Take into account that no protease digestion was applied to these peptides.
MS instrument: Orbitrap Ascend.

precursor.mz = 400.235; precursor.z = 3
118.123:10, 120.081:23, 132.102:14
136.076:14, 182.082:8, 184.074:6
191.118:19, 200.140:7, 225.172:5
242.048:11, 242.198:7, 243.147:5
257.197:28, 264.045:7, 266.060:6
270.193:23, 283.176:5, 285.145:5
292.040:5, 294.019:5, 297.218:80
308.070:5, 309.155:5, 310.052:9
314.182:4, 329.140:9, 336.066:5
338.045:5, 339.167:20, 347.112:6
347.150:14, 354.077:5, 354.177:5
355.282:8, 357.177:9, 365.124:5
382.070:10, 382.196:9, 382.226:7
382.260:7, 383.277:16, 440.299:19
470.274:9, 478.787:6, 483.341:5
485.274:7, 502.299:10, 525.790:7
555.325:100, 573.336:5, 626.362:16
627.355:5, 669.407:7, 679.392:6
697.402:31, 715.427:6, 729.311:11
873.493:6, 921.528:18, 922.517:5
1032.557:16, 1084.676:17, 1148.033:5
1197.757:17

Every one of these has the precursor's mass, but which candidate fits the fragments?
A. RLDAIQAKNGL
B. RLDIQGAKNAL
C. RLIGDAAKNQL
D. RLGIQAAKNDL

Select C (RLIGDAAKNQL).

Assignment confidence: 99%
Fragment annotation: 132.102 [y1] | 502.299 [y4] | 573.336 [y5] | 270.193 [b2] | 383.277 [b3] | 440.299 [b4] | 555.325 [b5] | 626.362 [b6] | 697.402 [b7] | 470.274 [b9^2] | 357.177 [y3-17] | 485.274 [y4-17] | 679.392 [b7-18] | 921.528 [b9-18] | 922.517 [b9-17] | 525.790 [b10-17^2] | 242.198 [a2] | 355.282 [a3] | 669.407 [a7] | 200.140 [int(AK)] | 243.147 [int(KN)] | 314.182 [int(AKN)]